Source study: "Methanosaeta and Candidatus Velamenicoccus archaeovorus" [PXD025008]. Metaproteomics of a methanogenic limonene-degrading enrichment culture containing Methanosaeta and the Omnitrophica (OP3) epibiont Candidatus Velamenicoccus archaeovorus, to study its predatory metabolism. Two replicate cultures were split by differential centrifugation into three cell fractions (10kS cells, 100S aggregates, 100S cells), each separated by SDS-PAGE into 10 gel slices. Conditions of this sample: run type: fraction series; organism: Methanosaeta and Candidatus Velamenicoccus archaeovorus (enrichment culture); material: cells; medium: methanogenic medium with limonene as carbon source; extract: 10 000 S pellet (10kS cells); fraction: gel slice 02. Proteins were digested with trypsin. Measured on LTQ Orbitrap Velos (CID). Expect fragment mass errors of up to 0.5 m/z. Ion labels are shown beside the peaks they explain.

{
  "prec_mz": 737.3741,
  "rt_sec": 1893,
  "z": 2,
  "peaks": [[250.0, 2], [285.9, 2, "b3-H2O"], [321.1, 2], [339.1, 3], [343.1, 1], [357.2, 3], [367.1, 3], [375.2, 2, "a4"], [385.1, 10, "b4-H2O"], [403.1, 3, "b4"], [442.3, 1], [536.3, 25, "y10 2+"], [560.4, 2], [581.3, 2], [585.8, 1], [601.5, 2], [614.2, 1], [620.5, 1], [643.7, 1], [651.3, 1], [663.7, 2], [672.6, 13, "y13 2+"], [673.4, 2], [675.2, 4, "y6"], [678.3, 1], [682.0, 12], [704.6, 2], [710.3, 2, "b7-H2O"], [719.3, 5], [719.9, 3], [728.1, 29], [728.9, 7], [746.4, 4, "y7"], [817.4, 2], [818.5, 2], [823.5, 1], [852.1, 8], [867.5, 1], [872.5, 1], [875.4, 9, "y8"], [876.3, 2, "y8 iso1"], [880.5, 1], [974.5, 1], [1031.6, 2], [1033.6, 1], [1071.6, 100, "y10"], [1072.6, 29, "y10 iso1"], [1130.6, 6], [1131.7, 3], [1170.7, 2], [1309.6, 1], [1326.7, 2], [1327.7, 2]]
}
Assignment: ESSVPVEADTQAIK (confident)
Formula: C62H104N16O25; Matched intensity: 62%; Bond coverage: 5 of 13; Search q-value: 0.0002; Precursor neutral mass: 1472.734 Da; Order not fixed by the main ion series: S2-V4, P5-V6, D9-K14